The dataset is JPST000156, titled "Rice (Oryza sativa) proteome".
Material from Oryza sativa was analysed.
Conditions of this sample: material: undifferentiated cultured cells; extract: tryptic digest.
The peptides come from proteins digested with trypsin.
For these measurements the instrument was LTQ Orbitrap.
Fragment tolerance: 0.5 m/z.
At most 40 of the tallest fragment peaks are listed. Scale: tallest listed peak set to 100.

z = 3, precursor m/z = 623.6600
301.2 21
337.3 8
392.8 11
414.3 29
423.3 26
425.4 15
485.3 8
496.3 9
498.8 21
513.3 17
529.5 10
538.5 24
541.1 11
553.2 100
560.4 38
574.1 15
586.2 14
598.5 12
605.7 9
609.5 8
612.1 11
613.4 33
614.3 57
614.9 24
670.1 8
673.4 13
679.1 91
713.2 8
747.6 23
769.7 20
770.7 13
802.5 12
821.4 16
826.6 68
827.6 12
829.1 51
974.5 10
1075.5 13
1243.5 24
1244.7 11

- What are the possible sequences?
  - LVYHLPATGDELHFTR | almost certain, 99%

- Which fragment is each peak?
  553.2 y(14)(3+); 679.1 y(12)(2+); 829.1 y(14)(2+); 560.4 y(4); 613.4 y(11)-18(2+); 423.3 y(3); 1243.5 y(11); 538.5 y(9)(2+); 747.6 y(13)(2+); 498.8 y(13)(3+); 513.3 b(4); 574.1 y(10)(2+); 586.2 y(15)(3+); 1075.5 y(9); 673.4 y(5); 802.5 y(6); 974.5 y(8); 529.5 y(9)-18(2+); 337.3 y(5)(2+); 670.1 y(12)-18(2+); 609.5 b(5)-17; 485.3 a(4)

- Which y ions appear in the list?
  y3, y4, y5, y6, y8, y9, y10, y11, y12, y13, y14 and y15.

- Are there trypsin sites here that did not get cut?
  There are none.